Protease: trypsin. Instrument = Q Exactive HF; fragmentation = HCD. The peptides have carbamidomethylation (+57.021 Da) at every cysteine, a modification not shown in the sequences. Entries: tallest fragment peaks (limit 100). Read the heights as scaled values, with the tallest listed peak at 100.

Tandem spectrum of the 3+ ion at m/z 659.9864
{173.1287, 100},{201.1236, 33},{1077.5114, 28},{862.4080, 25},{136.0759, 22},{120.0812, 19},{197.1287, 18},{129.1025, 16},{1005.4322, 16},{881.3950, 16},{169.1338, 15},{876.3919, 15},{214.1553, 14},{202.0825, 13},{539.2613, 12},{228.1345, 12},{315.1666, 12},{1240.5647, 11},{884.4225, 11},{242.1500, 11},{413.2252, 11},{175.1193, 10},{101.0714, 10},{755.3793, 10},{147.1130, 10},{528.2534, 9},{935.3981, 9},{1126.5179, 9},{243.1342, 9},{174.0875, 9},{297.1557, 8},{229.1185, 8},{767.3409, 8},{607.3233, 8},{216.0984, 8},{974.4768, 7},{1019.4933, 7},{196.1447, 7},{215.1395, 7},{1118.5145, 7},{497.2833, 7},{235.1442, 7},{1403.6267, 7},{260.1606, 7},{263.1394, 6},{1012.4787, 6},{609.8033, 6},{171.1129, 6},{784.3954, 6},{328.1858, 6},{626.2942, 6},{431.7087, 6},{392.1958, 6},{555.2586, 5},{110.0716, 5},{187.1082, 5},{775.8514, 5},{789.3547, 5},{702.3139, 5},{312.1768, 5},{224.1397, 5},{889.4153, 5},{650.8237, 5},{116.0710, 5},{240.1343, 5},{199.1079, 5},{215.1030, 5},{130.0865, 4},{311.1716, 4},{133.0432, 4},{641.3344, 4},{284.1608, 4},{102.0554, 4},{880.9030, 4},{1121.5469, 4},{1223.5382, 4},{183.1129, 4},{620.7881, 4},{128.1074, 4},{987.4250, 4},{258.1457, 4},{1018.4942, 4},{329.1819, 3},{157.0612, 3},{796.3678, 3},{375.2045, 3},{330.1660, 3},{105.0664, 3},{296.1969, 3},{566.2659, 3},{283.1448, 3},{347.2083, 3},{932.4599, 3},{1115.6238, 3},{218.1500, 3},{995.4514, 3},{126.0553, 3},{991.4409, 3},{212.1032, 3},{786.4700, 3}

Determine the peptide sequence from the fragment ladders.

Given a precursor m/z of 659.9864 and a charge of 3+, the neutral mass equals 1976.937 Da.

From a start of water plus a proton (19.018), the y ions read from the C-terminal end:
y1 175.1193: +156.1015 = R
y2 312.1768: +137.0575 = H
y3 413.2252: +101.0484 = T
y4 528.2534: +115.0282 = D
y5 641.3344: +113.0810 = L/I
y6 755.3793: +114.0449 = N
y7 884.4225: +129.0432 = E
y8 1012.4787: +128.0562 = Q
y9 1126.5179: +114.0392 = N
y10 1240.5647: +114.0468 = N
y11 1403.6267: +163.0620 = Y
MH+ minus the last y ion: 574.32 = residues not identified by this step

b fragments, read from the N-terminus, starting with one proton (1.007):
b2 201.1236: +200.1163 = a gap that may be L/I + S, or T + V (this step gives no order)
b3 258.1457: +57.0221 = G
b4 315.1666: +57.0209 = G

Given the precursor mass, the b ion at 315.1666 and the y ion at 1403.6267 break bonds that are 260.16 apart: a gap that may be F + L/I (this step gives no order)

From these steps alone: [200.1163 Da]GG[260.16 Da]YNNQENLDTHR. Read L as L or I.

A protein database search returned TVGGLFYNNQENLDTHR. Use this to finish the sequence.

200.1163 = TV (calculated 200.116)
260.16 = LF (calculated 260.152)
Whole peptide: calculated 1976.934 Da, measured 1976.937.

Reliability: very high
Ion assignments:
  173.1287 a2
  201.1236 b2
  1077.5114 b10-NH3
  136.0759 imm(Y)
  120.0812 imm(F)
  228.1345 int(NL)
  315.1666 b4
  1240.5647 y10
  884.4225 y7
  413.2252 y3
  175.1193 y1
  101.0714 imm(Q)
  755.3793 y6
  528.2534 y4
  1126.5179 y9
  297.1557 b4-H2O
  229.1185 int(LD)
  767.3409 y12-NH3(2+)
  1403.6267 y11
  1012.4787 y8
  171.1129 int(GL)
  555.2586 y9-NH3(2+)
  110.0716 imm(H)
  775.8514 y12(2+)
  702.3139 y11(2+)
  312.1768 y2
  889.4153 y15(2+)
  240.1343 b3-H2O
  641.3344 y5
  102.0554 imm(E)
  880.9030 y15-NH3(2+)
  1223.5382 y10-NH3
  183.1129 b2-H2O
  620.7881 y10(2+)
  258.1457 b3
  375.2045 int(GGLF)
  330.1660 int(LDT)
  995.4514 y8-NH3